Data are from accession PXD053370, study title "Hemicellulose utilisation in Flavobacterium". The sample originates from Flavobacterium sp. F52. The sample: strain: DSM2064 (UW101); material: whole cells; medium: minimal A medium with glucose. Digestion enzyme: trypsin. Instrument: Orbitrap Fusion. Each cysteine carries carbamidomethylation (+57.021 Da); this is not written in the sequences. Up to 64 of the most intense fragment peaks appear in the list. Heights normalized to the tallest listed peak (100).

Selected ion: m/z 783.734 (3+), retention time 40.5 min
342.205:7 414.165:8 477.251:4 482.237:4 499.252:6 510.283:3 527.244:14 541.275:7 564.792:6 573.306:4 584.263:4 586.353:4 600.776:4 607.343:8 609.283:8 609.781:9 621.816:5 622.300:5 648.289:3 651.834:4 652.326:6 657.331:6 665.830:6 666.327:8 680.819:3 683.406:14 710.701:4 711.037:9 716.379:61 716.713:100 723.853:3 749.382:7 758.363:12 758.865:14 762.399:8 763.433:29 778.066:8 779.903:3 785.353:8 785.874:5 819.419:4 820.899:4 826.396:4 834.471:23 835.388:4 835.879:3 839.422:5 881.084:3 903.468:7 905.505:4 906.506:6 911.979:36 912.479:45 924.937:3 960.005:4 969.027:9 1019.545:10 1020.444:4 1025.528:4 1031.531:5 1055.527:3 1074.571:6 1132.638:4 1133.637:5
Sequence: SDPNIGKNPM(ox)FLNAAGVFDVVK (firm, 99%)
Mods: oxidation on M10 | Calculated monoisotopic mass: 2348.1835 Da | Order not fixed by the main ion series: S1-D2, P9-F11, G16-V17, F18-K22
Matched peaks:
ion	m/z
b4	414.165
a5	499.252
y10²⁺	510.283
b5	527.244
b6	584.263
b11-NH3²⁺	600.776
y5	607.343
b11²⁺	609.283
b11²⁺ iso1	609.781
b12²⁺	665.830
b12²⁺ iso1	666.327
y20³⁺	716.379
y20³⁺ iso1	716.713
b14²⁺	758.363
b14²⁺ iso1	758.865
y14²⁺	762.399
y7	763.433
parent-NH3³⁺	778.066
y15²⁺	819.419
b8	826.396
y8	834.471
y17-NH3²⁺	903.468
y9	905.505
y17²⁺	911.979
y17²⁺ iso1	912.479
y18-NH3²⁺	960.005
y10	1019.545
y19²⁺	1025.528
y11	1132.638
y11 iso1	1133.637